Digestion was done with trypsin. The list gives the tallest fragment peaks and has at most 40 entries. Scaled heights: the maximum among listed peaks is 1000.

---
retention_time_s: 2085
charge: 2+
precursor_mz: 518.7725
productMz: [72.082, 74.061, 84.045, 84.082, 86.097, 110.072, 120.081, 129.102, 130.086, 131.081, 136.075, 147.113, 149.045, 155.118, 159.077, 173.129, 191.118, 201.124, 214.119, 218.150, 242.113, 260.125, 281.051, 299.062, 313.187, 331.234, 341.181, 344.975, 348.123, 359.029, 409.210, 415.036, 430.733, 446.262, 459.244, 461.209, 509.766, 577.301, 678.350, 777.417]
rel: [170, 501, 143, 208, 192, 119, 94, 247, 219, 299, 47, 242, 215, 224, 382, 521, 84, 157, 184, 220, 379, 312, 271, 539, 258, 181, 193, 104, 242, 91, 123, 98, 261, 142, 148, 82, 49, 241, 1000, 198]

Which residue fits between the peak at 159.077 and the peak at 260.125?
The gap comes to 101.048. The residue that fits is threonine (T), residue mass 101.048.

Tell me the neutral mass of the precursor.
That works out to 1035.530 Da: (m/z − 1.00728) × 2.

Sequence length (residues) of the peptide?
10 residues long.

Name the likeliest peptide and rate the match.
TGTVTMDIAK, 99%

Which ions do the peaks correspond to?
147.113 y1, 218.150 y2, 331.234 y3, 446.262 y4, 577.301 y5, 678.350 y6, 777.417 y7, 159.077 b2, 260.125 b3, 129.102 y1-H2O, 130.086 y1-NH3, 201.124 y2-NH3, 430.733 y8-H2O²⁺, 459.244 y9-H2O²⁺, 242.113 b3-H2O, 341.181 b4-H2O, 74.061 a1, 131.081 a2, 509.766 prec-H2O²⁺, 348.123 internal TMD, 461.209 internal TMDI, 72.082 imm. V, 84.082 imm. K-NH3, 86.097 imm. L/I

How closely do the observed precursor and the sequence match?
From the calculated m/z, 518.7708, an error of +3.3 ppm follows.

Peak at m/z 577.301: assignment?
The peak at m/z 577.301 is y5: the last 5 residues (MDIAK), charge 1+.

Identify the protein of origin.
Large ribosomal subunit protein uL1 (rplA, P56029, Helicobacter pylori), residues 143 to 152.

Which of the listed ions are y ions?
y1, y2, y3, y4, y5, y6 and y7.